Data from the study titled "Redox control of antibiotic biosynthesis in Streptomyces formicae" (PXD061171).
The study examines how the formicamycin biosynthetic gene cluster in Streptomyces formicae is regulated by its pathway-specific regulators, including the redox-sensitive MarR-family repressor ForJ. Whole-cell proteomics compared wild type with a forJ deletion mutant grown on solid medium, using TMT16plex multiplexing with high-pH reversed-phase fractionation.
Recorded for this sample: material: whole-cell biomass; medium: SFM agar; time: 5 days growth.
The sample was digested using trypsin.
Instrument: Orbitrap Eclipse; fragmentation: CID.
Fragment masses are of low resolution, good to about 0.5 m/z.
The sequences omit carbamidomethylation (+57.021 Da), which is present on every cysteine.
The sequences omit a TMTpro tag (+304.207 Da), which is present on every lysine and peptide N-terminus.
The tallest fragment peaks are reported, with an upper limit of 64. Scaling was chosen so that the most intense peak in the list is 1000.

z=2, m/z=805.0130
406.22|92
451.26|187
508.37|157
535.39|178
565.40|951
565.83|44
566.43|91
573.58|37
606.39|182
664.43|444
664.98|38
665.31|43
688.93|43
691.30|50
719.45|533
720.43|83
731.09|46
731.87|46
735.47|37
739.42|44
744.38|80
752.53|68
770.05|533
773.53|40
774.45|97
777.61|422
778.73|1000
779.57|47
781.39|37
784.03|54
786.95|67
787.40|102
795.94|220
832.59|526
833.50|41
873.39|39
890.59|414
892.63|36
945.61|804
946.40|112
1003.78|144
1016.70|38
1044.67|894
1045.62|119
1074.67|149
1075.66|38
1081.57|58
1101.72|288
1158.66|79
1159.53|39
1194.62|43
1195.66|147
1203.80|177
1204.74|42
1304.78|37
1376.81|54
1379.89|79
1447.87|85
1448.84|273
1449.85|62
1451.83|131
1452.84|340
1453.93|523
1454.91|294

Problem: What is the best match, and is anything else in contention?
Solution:
- TEAILLVGGK (confidence 0.99)

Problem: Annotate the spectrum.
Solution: y1 +K = 451.26, y2 +G = 508.37, y3 +G = 565.40, y4 +V = 664.43, y5 +L = 777.61, y6 +L = 890.59, y7 +I = 1003.78, y8 +A = 1074.67, y9 +E = 1203.80, b1 +T = 406.22, b2 +E = 535.39, b3 +A = 606.39, b4 +I = 719.45, b5 +L = 832.59, b6 +L = 945.61, b7 +V = 1044.67, b8 +G = 1101.72, b9 +G = 1158.66, a7 = 1016.70, precursor-18^2+ = 795.94, b4 M+1 = 720.43, b5 M+1 = 833.50, b7 M+1 = 1045.62, y8 M+1 = 1075.66, b9 M+1 = 1159.53, y9 M+1 = 1204.74

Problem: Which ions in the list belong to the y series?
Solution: y1, y2, y3, y4, y5, y6, y7, y8 and y9.

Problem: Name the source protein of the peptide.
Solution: N-acetylglucosamine-1-phosphate uridyltransferase / Glucosamine-1-phosphate N-acetyltransferase (KY5_3204c, A0A291Q9B9), residues 2 to 11.

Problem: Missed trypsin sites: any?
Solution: Missed cleavages: none.